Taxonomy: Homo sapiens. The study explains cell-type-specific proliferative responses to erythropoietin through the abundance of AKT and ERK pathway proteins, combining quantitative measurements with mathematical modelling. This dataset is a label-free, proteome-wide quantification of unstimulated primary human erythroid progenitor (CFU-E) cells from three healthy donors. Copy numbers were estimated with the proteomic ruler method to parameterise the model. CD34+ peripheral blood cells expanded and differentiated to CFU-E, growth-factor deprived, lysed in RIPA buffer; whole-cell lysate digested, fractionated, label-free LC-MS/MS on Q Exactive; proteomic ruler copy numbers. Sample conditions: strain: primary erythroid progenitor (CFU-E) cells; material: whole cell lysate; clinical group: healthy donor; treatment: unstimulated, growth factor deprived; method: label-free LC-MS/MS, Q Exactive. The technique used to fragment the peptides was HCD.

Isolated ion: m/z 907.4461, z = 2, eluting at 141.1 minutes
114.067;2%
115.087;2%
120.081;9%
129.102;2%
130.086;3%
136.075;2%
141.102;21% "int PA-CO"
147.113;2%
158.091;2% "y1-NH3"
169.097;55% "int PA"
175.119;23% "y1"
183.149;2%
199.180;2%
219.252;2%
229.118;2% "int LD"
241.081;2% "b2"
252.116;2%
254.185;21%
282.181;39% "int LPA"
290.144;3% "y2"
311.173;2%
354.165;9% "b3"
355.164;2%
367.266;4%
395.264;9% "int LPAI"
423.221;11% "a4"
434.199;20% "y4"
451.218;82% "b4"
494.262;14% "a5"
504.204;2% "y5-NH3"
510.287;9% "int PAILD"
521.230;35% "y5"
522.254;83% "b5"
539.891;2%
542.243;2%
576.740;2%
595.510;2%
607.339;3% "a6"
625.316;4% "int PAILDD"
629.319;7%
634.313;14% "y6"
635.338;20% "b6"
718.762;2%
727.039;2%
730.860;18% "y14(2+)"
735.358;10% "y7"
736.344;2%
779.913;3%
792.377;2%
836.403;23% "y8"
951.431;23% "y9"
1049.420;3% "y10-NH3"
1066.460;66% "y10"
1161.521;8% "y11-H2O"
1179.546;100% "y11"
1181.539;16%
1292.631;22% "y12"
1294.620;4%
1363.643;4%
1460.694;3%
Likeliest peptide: (pyro)-QELPAILDDTTLSGSDR, probability 0.99
Backbone bonds with an ion: 14 of 16
Observed mass: 1812.878 Da
Residues the ladder does not order: Q1-E2, G14-S15